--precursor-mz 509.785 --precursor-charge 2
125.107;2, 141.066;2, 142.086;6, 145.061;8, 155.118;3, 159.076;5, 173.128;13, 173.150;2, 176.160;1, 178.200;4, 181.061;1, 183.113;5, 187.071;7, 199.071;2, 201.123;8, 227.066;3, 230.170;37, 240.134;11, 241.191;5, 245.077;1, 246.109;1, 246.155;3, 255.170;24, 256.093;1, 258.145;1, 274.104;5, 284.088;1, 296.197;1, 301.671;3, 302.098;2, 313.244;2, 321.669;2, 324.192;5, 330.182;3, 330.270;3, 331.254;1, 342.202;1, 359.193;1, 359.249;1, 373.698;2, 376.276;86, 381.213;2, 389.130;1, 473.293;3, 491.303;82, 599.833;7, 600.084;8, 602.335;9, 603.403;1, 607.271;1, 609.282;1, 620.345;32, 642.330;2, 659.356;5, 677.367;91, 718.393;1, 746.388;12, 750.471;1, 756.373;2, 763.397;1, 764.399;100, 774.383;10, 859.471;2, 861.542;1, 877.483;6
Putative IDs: {"[Acetyl]-VLSGEDK[TMT6plex]": "99%"}
Modifications: acetylation on the N-terminus and a TMT 6/10/11-plex tag on K7
Chemical formula: C41[13C]4H76N9[15N]O16
Monoisotopic mass: 1017.5545 Da
Bond coverage: 6 of 6
Residues whose order the peaks leave open: none
Labelled peaks: 764.399 (y5), 677.367 (y4), 376.276 (y1), 491.303 (y2), 230.170 (cleaved tag), 620.345 (y3), 255.170 (b2), 173.128 (int LS-CO), 746.388 (y5-H2O), 240.134 (int LSG-H2O), 602.335 (y3-H2O), 145.061 (int SG), 201.123 (int LS), 187.071 (int GE), 142.086 (b1), 877.483 (y6), 659.356 (y4-H2O), 183.113 (int LS-H2O), 274.104 (int SGE), 324.192 (b3-H2O), 159.076 (int GE-CO), 227.066 (int ED-H2O), 473.293 (y2-H2O), 330.182 (y4-H2O^2+), 859.471 (y6-H2O), 381.213 (b4-H2O), 302.098 (int GED), 373.698 (y5-H2O^2+), 284.088 (int GED-H2O), 359.249 (y1-NH3), 245.077 (int ED), 389.130 (int SGED), 256.093 (int SGE-H2O), 258.145 (int LSG), 342.202 (b3)

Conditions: The biological material was derived from Mus musculus. Recorded for this sample: run type: fraction series; material: liver; genotype: Hlcs floxed; time: 24 h fasted; tmt mix: eGFP-injected control and iCre-injected Hlcs liver knockout; fraction: 8. Proteolysis was carried out with trypsin. Fragmentation by HCD; spectra measured on Orbitrap Fusion Lumos.